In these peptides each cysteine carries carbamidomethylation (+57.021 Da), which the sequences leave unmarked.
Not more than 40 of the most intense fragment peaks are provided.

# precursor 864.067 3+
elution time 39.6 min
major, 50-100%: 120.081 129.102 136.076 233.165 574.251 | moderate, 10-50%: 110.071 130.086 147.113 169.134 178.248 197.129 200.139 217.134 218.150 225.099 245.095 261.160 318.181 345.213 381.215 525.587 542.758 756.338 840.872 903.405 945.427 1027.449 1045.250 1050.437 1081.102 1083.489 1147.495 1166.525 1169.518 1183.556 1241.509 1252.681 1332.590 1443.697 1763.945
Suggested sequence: FIGVGIHQFNQSDPM(ox)FCTNYAK (90%)
Formula: C116H168N30O34S2 | Monoisotopic mass: 2589.1781 Da | Intensity explained: 65% | Cleavages seen: 9 of 21 | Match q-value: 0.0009 | Measured neutral mass: 2589.179 Da | Specificity: one end was not made by the enzyme | Order taken from the database: F1-I2, V4-D13, C17-N19
Assigned peaks: 147.113 (y1) | 218.150 (y2) | 381.215 (y3) | 756.338 (y6) | 903.405 (y7) | 1050.437 (y8) | 1147.495 (y9) | 574.251 (y9++) | 261.160 (b2) | 318.181 (b3) | 1443.697 (b13) | 129.102 (y1-H2O) | 130.086 (y1-NH3) | 200.139 (y2-H2O) | 1083.489 (y9-CH4SO) | 233.165 (a2) | 245.095 (internal-PM(ox)) | 110.071 (H immonium) | 120.081 (F immonium) | 136.076 (Y immonium)

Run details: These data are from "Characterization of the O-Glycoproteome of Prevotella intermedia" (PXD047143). The sample was taken from Prevotella intermedia ATCC 25611 = DSM 20706. Experimental condition: strain: ATCC 25611. The proteins underwent trypsin digestion. Instrument of acquisition: Orbitrap Fusion Lumos.